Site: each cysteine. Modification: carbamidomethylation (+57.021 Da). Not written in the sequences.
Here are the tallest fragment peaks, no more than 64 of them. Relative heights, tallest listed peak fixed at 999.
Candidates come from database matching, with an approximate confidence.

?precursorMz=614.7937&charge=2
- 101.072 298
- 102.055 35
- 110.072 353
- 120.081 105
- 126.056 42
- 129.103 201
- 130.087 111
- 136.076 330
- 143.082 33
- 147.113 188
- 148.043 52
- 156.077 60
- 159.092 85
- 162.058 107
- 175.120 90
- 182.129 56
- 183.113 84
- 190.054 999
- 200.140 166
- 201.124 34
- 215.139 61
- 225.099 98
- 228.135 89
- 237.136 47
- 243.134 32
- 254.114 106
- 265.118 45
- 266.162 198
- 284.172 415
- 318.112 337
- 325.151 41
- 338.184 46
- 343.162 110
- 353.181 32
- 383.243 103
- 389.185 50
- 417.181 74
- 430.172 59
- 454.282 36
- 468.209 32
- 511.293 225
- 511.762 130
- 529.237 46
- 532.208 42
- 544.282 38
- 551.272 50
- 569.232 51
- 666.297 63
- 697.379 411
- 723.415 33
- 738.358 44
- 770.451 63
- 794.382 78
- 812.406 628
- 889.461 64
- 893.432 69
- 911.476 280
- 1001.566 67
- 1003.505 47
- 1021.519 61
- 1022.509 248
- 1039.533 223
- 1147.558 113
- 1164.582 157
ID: (ac)-M(ox)QVDWGAVHK
Confidence: near certain
Could also be: none
Modified residues: acetylation on the N-terminus and oxidation on M1; Precursor error: +1.8 ppm; Source protein: Peptidase M20/M25/M40, putative (Tb06.28F21.350, Q581E8); Position in protein: 1-10; Organism: Trypanosoma brucei
Peak identities:
190.054: b(1)
812.406: y(7)
284.172: y(2)
697.379: y(6)
110.072: imm H
318.112: b(2)
101.072: imm Q
911.476: y(8)
1022.509: y(9)-NH3
1039.533: y(9)
129.103: y(1)-H2O
266.162: y(2)-H2O
147.113: y(1)
200.140: int(QV-CO)
511.762: y(9)-NH3++
130.087: y(1)-NH3
343.162: int(QVD)
162.058: a(1)
254.114: b(2)-CH4SO
383.243: y(3)
228.135: int(QV)
159.092: imm W
417.181: b(3)
1021.519: y(9)-H2O
430.172: int(DWGA)
389.185: a(3)
237.136: int(VH)
532.208: b(4)
454.282: y(4)
468.209: b(4)-CH4SO
353.181: b(3)-CH4SO

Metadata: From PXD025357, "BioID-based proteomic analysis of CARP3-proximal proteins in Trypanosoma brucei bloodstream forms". Sampled organism(s): Trypanosoma brucei. Sample details: material: cells; time: bloodstream form. Cleaved with trypsin. Mass spectrometer used: Q Exactive. Where isotope peaks gave a fragment's charge, it was converted to its singly charged m/z.